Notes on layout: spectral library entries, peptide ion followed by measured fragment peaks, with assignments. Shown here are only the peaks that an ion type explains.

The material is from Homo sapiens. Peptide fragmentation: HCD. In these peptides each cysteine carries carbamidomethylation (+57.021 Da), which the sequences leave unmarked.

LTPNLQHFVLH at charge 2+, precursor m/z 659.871
<pre>
(110.072 0.24) [immonium H]
(120.082 0.04) [immonium F]
(156.078 0.60) [y(1)]
(187.145 0.25) [a(2)]
(199.109 0.04) [internal-TP]
(212.103 0.20) [internal-PN]
(215.140 0.17) [b(2)]
(251.152 0.04) [y(2)-H2O]
(269.162 0.20) [y(2)]
(325.189 0.10) [internal-PNL]
(368.231 0.03) [y(3)]
(453.249 0.04) [internal-PNLQ]
(497.291 0.04) [y(4)-H2O]
(504.279 0.04) [y(8)(2+)]
(515.301 0.07) [y(4)]
(544.295 0.04) [y(9)-NH3(2+)]
(552.804 1.00) [y(9)(2+)]
(590.309 0.03) [internal-PNLQH]
(603.325 0.09) [y(10)(2+)]
(650.859 0.04) [precursor-H2O(2+)]
(652.360 0.17) [y(5)]
(737.378 0.03) [internal-PNLQHF]
(763.399 0.04) [y(6)-NH3]
(780.414 0.04) [y(6)]
(893.499 0.07) [y(7)]
(933.499 0.03) [b(8)-H2O]
(1007.547 0.05) [y(8)]
(1104.597 0.24) [y(9)]
</pre>
Posterior probability: 99%

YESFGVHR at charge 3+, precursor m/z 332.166
<pre>
(110.073 0.09) [immonium H]
(120.082 0.33) [immonium F]
(136.077 1.00) [immonium Y]
(156.594 0.04) [y(2)(2+)]
(175.121 0.22) [y(1)]
(189.089 0.04) [internal-ES-CO]
(199.074 0.05) [internal-ES-H2O]
(205.100 0.02) [internal-FG]
(206.129 0.03) [y(3)(2+)]
(207.115 0.34) [internal-SF-CO]
(217.085 0.03) [internal-ES]
(234.640 0.07) [y(4)(2+)]
(235.112 0.02) [internal-SF]
(265.121 0.16) [a(2)]
(292.134 0.04) [internal-SFG]
(293.117 0.02) [b(2)]
(294.170 0.03) [y(2)-H2O]
(295.154 0.03) [y(2)-NH3]
(308.175 0.12) [y(5)(2+)]
(312.181 0.35) [y(2)]
(342.686 0.02) [y(6)-H2O(2+)]
(351.691 0.05) [y(6)(2+)]
(407.208 0.11) [y(7)-H2O(2+)]
(411.250 0.10) [y(3)]
(451.248 0.05) [y(4)-NH3]
(468.273 0.70) [y(4)]
(615.343 0.17) [y(5)]
(702.376 0.05) [y(6)]
</pre>
Posterior probability: 99%